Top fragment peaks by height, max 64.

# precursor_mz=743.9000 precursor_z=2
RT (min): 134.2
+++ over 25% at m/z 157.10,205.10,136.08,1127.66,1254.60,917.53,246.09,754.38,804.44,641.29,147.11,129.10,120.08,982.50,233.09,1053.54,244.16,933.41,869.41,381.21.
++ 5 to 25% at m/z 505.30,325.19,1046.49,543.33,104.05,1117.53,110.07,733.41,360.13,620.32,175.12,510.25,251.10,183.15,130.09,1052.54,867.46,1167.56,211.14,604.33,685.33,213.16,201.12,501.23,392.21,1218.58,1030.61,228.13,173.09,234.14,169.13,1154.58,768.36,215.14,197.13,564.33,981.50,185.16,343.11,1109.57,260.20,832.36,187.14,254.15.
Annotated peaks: 147.11 (y1), 392.21 (y4), 505.30 (y5), 620.32 (y6), 733.41 (y7), 804.44 (y8), 917.53 (y9), 1030.61 (y10), 1127.66 (y11), 564.33 (y11++), 246.09 (b2), 360.13 (b3), 982.50 (b9), 129.10 (y1-H2O), 130.09 (y1-NH3), 343.11 (b3-NH3), 325.19 (int. NPI), 104.05 (M immonium)
Sequences that fit:
- MNNPILAIDIGSTK, 0.99
Mods: none | Formula: C64H111N17O21S | Theoretical neutral mass: 1485.7861 Da | Mass error: -0.4 ppm | Intensity explained: 32%

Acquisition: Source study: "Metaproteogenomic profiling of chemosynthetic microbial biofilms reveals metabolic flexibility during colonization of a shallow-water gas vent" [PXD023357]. Sample details: organism: microbial mat metagenome (Epsilon- and Gammaproteobacteria); material: filamentous microbial biofilm; setting: shallow-water marine gas vent, about 3 m depth; extract: total protein, Laemmli buffer and urea, in-gel trypsin digest; method: label-free nanoLC-MS/MS, C18, Q Exactive HF, data-dependent acquisition. Proteins were proteolysed with trypsin.